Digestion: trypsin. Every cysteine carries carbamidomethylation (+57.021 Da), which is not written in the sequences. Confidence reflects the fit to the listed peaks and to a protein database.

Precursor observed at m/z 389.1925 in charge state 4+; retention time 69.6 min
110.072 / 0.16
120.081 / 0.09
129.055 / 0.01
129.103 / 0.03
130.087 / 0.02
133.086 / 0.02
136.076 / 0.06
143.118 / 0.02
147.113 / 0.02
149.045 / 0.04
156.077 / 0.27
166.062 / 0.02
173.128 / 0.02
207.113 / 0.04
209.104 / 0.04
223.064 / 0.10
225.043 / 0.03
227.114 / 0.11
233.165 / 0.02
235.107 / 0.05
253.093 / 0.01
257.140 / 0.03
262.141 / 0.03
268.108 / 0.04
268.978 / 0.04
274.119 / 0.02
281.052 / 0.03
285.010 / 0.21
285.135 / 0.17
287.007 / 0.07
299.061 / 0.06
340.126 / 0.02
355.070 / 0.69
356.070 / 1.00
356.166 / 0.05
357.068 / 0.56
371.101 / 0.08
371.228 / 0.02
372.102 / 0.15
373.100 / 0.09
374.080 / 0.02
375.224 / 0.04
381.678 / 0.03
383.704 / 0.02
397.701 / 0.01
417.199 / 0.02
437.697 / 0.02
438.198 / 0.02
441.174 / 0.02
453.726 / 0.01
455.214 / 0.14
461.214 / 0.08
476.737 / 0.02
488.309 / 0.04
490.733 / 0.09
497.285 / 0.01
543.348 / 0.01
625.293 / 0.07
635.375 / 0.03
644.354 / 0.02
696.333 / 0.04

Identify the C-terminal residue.
H, histidine.

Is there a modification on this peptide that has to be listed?
No, nothing to report.

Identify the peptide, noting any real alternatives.
1. FHALTSHDAIAYAH (99%)

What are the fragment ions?
y_1 = 156.077, y_2 = 227.114, y_4 = 461.214, b_2 = 285.135, b_7 2+ = 397.701, b_8 2+ = 455.214, b_9 2+ = 490.733, y_2-H2O = 209.104, a_2 = 257.140, int SHD = 340.126, int TSHD = 441.174, immonium H = 110.072, immonium F = 120.081, immonium Y = 136.076